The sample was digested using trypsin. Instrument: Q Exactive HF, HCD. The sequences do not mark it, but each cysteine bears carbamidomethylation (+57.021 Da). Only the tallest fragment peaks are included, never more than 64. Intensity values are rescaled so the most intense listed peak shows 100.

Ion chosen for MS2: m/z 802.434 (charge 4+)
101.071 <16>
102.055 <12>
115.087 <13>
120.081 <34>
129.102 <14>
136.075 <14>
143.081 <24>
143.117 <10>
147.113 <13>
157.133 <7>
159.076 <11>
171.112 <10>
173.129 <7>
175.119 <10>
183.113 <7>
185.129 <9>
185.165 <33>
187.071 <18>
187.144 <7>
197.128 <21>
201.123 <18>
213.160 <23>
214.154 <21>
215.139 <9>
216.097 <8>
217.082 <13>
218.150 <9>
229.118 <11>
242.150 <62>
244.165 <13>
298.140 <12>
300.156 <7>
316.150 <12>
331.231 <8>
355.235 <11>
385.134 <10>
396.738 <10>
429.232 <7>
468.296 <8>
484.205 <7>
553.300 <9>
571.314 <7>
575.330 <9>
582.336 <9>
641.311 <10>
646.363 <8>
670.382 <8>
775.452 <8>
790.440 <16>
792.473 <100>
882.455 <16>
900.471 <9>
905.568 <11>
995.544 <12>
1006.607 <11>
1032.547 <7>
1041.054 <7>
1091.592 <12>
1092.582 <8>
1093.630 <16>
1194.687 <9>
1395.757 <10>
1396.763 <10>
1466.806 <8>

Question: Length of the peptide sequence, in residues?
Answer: It has 31 residues.

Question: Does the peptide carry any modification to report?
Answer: Modifications to report: none.

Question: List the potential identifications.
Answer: AAVLSEVETLIGEDTVLASNTSTIPINHLAK
Estimated probability: 0.99
Also possible: none

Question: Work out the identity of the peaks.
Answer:
mz,ion
792.47,y7
242.15,b3
185.17,internal VL-CO
143.08,b2
213.16,internal VL
214.15,a3
197.13,internal TL-H2O
187.07,internal GE
201.12,y2-NH3
790.44,y15^2+
1093.63,y10
882.46,b9-H2O
129.10,y1-H2O
147.11,y1
115.09,a2
217.08,internal SE
995.54,b10-H2O
102.06,imm. E
316.15,internal SEV
298.14,internal SEV-H2O
905.57,y8
159.08,internal AS
1006.61,y9
229.12,internal EV
355.24,b4
1396.76,y13 M+1
1395.76,y13
171.11,internal AV
396.74,y7^2+
143.12,internal AV-CO
185.13,internal LA
215.14,internal TL
218.15,y2
900.47,b9
582.34,y5
575.33,internal PINHL
553.30,b6-H2O
1194.69,y11
1466.81,y14
646.36,y12-NH3^2+
670.38,b7
216.10,internal NT
775.45,y7-NH3
331.23,y3
468.30,y4
1032.55,y20-NH3^2+
1041.05,y20^2+
300.16,internal IGE
187.14,internal TL-CO
571.31,b6
429.23,internal VLSE
157.13,internal LA-CO

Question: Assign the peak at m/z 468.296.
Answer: Ion: y4. m/z: 468.296. Corresponds to the last 4 residues (HLAK), charge 1+.

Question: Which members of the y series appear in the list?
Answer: y1, y2, y3, y4, y5, y7, y8, y9, y10, y11, y13, y14, y15 and y20.

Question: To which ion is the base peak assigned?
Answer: For m/z 792.473, the assignment is y7: the last 7 residues (PINHLAK), charge 1+.